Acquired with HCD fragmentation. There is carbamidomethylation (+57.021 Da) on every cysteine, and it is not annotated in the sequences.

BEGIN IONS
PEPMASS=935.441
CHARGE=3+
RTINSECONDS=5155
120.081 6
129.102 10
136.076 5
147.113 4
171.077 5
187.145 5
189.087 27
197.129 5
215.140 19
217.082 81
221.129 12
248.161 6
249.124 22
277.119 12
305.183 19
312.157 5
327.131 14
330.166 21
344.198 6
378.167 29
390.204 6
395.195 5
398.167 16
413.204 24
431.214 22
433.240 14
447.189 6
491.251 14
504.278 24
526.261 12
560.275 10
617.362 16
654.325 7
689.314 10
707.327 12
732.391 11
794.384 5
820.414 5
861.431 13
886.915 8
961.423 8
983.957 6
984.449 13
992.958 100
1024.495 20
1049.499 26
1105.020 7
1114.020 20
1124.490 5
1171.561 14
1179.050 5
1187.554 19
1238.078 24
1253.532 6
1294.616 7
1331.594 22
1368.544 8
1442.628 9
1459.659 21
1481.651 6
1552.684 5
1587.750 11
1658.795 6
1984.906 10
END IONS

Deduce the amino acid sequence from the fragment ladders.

A neutral mass of 2803.301 Da follows from the precursor at m/z 935.441 with charge 3+.

y ions: C-terminus first, starting mass water plus a proton (19.018):
y1 147.113: +128.095 = K
y2 248.161: +101.048 = T
y3 305.183: +57.022 = G
y4 433.240: +128.057 = Q
y5 504.278: +71.038 = A
y6 617.362: +113.084 = L/I
y7 732.391: +115.029 = D
y8 861.431: +129.040 = E
y9 1024.495: +163.064 = Y
y10 1171.561: +147.066 = F
y11 1331.594: +160.033 = C(+57.02)
y12 1459.659: +128.065 = Q
y13 1587.750: +128.091 = K
y14 1658.795: +71.045 = A
y? 1984.906: +326.111 = a gap consistent with Y + Y
How far from the last y ion to MH+? 819.40 = an unresolved gap

We read the b series from the N-terminus, starting from a proton (1.007):
b2 217.082: +216.075 = perhaps D + T, or E + S (order unknown)
b3 330.166: +113.084 = L/I
b4 431.214: +101.048 = T
b6 707.327: +276.113 = perhaps E + F (order unknown)
b7 820.414: +113.087 = L/I

So far the sequence reads [gap 216.075]LT[gap 276.113]L[gap 326.111]AKQCFYEDLAQGTK, with masses in place of the unread parts. I and L are not distinguished.

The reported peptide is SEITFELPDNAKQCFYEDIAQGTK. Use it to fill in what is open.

216.075 Da is SE, whose residues add up to 216.075.
276.113 Da is FE, whose residues add up to 276.111.
326.111 Da is PDN, whose residues add up to 326.123.
Peptide mass: 2803.301 Da (calculated).

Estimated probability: 0.99
Matched peaks: 147.113 [y1] | 248.161 [y2] | 305.183 [y3] | 433.240 [y4] | 504.278 [y5] | 617.362 [y6] | 732.391 [y7] | 861.431 [y8] | 1024.495 [y9] | 1171.561 [y10] | 1331.594 [y11] | 1459.659 [y12] | 1587.750 [y13] | 794.384 [y13²⁺] | 1658.795 [y14] | 886.915 [y15²⁺] | 1984.906 [y17] | 992.958 [y17²⁺] | 1049.499 [y18²⁺] | 1114.020 [y19²⁺] | 1187.554 [y20²⁺] | 1238.078 [y21²⁺] | 1294.616 [y22²⁺] | 217.082 [b2] | 330.166 [b3] | 431.214 [b4] | 707.327 [b6] | 820.414 [b7] | 129.102 [y1-H2O] | 1442.628 [y12-NH3] | 983.957 [y17-H2O²⁺] | 984.449 [y17-NH3²⁺] | 1105.020 [y19-H2O²⁺] | 1179.050 [y20-NH3²⁺] | 312.157 [b3-H2O] | 413.204 [b4-H2O] | 560.275 [b5-H2O] | 689.314 [b6-H2O] | 189.087 [a2] | 187.145 [internal IT-CO] | 197.129 [internal IT-H2O] | 215.140 [internal IT] | 221.129 [internal TF-CO] | 249.124 [internal TF] | 277.119 [internal FE] | 327.131 [internal PDN] | 378.167 [internal TFE] | 390.204 [internal FEL] | 398.167 [internal PDNA] | 491.251 [internal EITF] | 526.261 [internal PDNAK] | 654.325 [internal PDNAKQ] | 120.081 [immonium F] | 136.076 [immonium Y]